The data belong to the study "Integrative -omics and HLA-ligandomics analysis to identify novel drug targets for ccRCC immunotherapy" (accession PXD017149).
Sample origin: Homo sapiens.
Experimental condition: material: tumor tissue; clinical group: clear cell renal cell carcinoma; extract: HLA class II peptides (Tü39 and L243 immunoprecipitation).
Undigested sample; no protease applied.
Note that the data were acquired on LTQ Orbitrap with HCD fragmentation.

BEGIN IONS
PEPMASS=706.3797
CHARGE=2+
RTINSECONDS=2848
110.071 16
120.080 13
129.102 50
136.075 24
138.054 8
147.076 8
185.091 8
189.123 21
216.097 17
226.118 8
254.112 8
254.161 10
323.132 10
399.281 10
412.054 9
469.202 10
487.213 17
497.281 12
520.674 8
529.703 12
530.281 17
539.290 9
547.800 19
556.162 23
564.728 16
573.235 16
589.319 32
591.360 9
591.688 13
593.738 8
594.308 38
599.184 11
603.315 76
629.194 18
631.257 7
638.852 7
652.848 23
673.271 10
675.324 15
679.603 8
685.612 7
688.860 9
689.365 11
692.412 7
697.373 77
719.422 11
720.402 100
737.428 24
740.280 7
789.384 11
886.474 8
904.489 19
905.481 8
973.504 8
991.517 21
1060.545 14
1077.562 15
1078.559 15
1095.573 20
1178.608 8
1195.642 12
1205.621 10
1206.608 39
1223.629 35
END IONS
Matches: {"QPIRIEPSSSQVA": "90%"}
Monoisotopic mass: 1410.7467 Da; Precursor mass error: -1.3 ppm; Intensity explained: 52%; Backbone bonds with an ion: 4 of 12; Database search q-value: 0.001; Protein: Basement membrane-specific heparan sulfate proteoglycan core protein (HSPG2, P98160); Taxon: Homo sapiens
Peak assignments: y2 (189.123), y7 (675.324), b2 (226.118), b6 (737.428), b10 (1095.573), b11 (1223.629), b5-NH3 (591.360), b6-H2O (719.422), b6-NH3 (720.402), b8-NH3 (904.489), b9-NH3 (991.517), b10-H2O (1077.562), b10-H2O++ (539.290), b11-H2O (1205.621), b11-NH3 (1206.608), b11-H2O++ (603.315), b12-H2O++ (652.848), a11 (1195.642), parent-H2O++ (697.373), int PS (185.091), int SQ (216.097), int PSSSQ (487.213), b10-H2O isotope (1078.559)